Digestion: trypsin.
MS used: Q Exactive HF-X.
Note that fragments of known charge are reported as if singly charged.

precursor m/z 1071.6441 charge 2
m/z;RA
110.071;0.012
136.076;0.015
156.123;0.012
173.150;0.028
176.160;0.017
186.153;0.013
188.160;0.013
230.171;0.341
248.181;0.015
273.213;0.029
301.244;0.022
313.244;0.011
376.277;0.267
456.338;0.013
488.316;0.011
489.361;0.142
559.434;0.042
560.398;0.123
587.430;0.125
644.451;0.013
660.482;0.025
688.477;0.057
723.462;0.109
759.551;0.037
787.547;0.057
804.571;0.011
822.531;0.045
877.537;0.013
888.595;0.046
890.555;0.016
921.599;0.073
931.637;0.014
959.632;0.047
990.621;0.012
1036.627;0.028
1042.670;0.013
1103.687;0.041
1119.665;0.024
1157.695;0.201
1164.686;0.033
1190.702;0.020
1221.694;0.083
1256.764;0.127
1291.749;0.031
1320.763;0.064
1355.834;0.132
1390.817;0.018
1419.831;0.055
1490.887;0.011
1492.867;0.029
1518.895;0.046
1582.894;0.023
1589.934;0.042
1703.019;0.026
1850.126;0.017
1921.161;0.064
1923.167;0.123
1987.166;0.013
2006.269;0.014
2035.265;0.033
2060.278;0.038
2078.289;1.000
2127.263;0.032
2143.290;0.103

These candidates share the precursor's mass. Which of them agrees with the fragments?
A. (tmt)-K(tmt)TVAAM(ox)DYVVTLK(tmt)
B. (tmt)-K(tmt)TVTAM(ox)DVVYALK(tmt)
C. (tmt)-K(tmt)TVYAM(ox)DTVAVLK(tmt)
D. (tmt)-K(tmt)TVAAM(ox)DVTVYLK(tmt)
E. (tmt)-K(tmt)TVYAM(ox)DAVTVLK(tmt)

Best fit: B

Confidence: almost certain, 99%
Ion assignments: 230.171 -> tag ion; 376.277 -> y(1); 1157.695 -> b(7)-CH4SO; 489.361 -> y(2); 1355.834 -> b(9)-CH4SO; 1256.764 -> b(8)-CH4SO; 587.430 -> b(1); 560.398 -> y(3); 723.462 -> y(4); 1221.694 -> b(7); 921.599 -> y(6); 1320.763 -> b(8); 688.477 -> b(2); 787.547 -> b(3); 1419.831 -> b(9); 959.632 -> b(5); 888.595 -> b(4); 1518.895 -> b(10)-CH4SO; 822.531 -> y(5); 1589.934 -> b(11)-CH4SO; 559.434 -> a(1); 759.551 -> a(3); 1291.749 -> y(10)-CH4SO; 1036.627 -> y(7); 1703.019 -> b(12)-CH4SO; 660.482 -> a(2); 1119.665 -> y(8)-CH4SO; 1582.894 -> b(10); 1190.702 -> y(9)-CH4SO; 1390.817 -> y(11)-CH4SO; 136.076 -> Imm-Y; 931.637 -> a(5); 1042.670 -> b(6)-CH4SO